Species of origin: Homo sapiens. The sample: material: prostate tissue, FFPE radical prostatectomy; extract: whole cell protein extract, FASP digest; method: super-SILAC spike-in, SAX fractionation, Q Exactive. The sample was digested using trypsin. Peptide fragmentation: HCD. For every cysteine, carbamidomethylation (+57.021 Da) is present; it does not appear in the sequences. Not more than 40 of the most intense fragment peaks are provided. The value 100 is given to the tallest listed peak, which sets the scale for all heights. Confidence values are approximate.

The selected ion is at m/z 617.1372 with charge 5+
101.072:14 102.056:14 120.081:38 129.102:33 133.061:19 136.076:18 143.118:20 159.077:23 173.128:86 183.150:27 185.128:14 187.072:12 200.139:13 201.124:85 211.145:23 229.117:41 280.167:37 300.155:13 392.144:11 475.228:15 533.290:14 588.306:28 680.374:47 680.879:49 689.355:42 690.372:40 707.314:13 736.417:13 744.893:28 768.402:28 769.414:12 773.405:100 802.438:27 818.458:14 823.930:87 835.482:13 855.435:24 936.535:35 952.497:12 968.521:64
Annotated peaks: 690.372: y5; 818.458: y6 +K; 680.374: y11++; 744.893: y12++ +E; 773.405: y13++ +G; 823.930: y14++ +T; 952.497: y17++ +SAV; 201.124: b2 +TV; 855.435: b7; 968.521: b8 +I; 533.290: b9++ +P; 129.102: y1-H2O; 200.139: y3-NH3++; 173.128: a2; 159.077: internal SA; 183.150: internal IP-CO; 187.072: internal GE; 211.145: internal IP; 229.117: internal VE; 300.155: internal EGI; 101.072: immonium Q; 102.056: immonium E; 120.081: immonium F; 680.879: y11++ M+1
Peptide call: TVEFQHIIPISAVTGEGIEELKNCIRK
Reliability: probable, 90%
Mods: only the fixed ones | Mass error: +5.4 ppm | Bond coverage: 11 of 26 | Organism: Homo sapiens | Measured neutral mass: 3080.650 Da